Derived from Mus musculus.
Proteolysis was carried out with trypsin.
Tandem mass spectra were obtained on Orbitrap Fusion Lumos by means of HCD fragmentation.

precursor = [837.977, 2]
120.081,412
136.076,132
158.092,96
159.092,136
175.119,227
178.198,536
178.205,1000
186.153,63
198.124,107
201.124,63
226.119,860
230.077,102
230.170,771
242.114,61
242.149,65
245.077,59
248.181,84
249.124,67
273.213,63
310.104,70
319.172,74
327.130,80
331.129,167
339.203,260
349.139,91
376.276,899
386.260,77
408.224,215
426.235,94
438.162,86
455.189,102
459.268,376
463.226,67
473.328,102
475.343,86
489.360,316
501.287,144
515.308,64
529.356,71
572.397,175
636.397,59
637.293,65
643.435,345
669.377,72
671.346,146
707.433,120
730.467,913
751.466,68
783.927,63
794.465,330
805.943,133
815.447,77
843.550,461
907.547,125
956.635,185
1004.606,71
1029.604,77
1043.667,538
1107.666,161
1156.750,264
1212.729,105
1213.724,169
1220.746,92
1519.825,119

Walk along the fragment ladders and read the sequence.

A neutral mass of 1673.939 Da follows from the precursor at m/z 837.977 with charge 2+.

y ions read from the C-terminal end; the starting point is water plus a proton (19.018):
y1 376.276: +357.258 = K(+229.16)
y2 489.360: +113.084 = L/I
y3 636.397: +147.037 = M(+15.99)
y4 707.433: +71.036 = A
y5 794.465: +87.032 = S
y6 907.547: +113.082 = L/I
y8 1107.666: +200.119 = a gap that fits L/I + S, or T + V (order open)
y9 1220.746: +113.080 = L/I
Beyond the last y ion, up to the whole peptide (MH+): 454.20 = a gap (residues unknown)

b ions read from the N-terminal end; the starting point is a proton (1.007):
b2 230.077: +229.070 = a gap that fits D + N (order open)
b3 327.130: +97.053 = P
b4 455.189: +128.059 = Q

Together the steps give (229.070 Da)PQL(200.119 Da)LSAM(ox)LK(tmt), with each open stretch written as its mass. Read L as L or I.

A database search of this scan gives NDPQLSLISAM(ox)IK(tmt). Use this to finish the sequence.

Gap 229.070 -> ND (229.070)
Gap 200.119 -> SL (200.116)
Calculated mass 1673.922 Da; observed 1673.939 Da.

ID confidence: high
Peak labels: 230.077 b2, 230.170 tag ion, 310.104 b3-NH3, 327.130 b3, 376.276 y1, 438.162 b4-NH3, 455.189 b4, 489.360 y2, 572.397 y3-CH4SO, 636.397 y3, 637.293 b6-H2O, 643.435 y4-CH4SO, 707.433 y4, 730.467 y5-CH4SO, 794.465 y5, 843.550 y6-CH4SO, 907.547 y6, 956.635 y7-CH4SO, 1043.667 y8-CH4SO, 1107.666 y8, 1156.750 y9-CH4SO, 1220.746 y9